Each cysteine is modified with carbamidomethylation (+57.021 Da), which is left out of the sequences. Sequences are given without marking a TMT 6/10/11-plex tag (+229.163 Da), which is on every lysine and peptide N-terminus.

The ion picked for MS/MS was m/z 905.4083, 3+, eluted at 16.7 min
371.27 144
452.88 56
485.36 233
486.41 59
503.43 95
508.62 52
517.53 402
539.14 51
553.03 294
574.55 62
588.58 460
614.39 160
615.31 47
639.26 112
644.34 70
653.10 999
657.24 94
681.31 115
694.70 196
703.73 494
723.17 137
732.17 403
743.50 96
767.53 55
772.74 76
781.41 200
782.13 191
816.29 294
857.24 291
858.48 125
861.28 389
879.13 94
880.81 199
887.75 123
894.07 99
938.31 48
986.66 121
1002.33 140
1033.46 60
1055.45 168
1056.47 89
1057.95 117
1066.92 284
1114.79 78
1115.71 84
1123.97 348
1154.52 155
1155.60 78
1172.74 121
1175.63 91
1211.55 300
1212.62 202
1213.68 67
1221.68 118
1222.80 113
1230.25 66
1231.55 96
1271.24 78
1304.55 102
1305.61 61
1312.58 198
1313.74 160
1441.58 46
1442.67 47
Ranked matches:
1. SREQSSEAAETGVS[+79.9663]ENEENPVR (0.99)
Modified residues: phosphorylation on S14; Formula: C102[13C]4H174N32[15N]O48P; Calculated monoisotopic mass: 2713.2031 Da; Explained intensity: 70%; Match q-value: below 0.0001; Observed mass: 2713.203 Da
Fragment assignments: y3 at 371.27, b6++ at 452.88, y4 at 485.36, y4 M+1 at 486.41, b7++ at 517.53, b8++ at 553.03, a3 at 574.55, b9++ at 588.58, y5 at 614.39, y5 M+1 at 615.31, b10++ at 653.10, b11++ at 703.73, b12-H2O++ at 723.17, b12++ at 732.17, y6 at 743.50, y21-H3PO4+++ at 767.53, b13++ at 781.41, b14-H3PO4++ at 816.29, y7 or y16-H3PO4++ at 857.24, b15-H3PO4++ at 880.81, b16++ or y8 at 986.66, b17-H3PO4++ at 1002.33, b7 at 1033.46, y9-H3PO4 at 1055.45, y9-H3PO4 M+1 at 1056.47, b18-H3PO4++ at 1066.92, b18++ at 1115.71, b19-H3PO4++ at 1123.97, y10-H3PO4 at 1154.52, y10-H3PO4 M+1 at 1155.60, b19++ at 1172.74, b9 at 1175.63, b10 at 1304.55, b10 M+1 at 1305.61, y12-H3PO4 at 1312.58, y12-H3PO4 M+1 at 1313.74, y13-H3PO4 at 1441.58, y13-H3PO4 M+1 at 1442.67

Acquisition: Organism: Homo sapiens. Conditions of this sample: strain: ALL-5 primary acute lymphoblastic leukemia cells; material: cells (G1 phase, elutriated); health: acute lymphoblastic leukemia; medium: Iscove's Modified Dulbecco's Medium with supplements; extract: phosphopeptide enriched (TiO2 and Fe-NTA). The peptides come from proteins digested with trypsin. The spectra were recorded on Orbitrap Fusion Lumos. The fragment scans are low resolution (about ±0.5 m/z).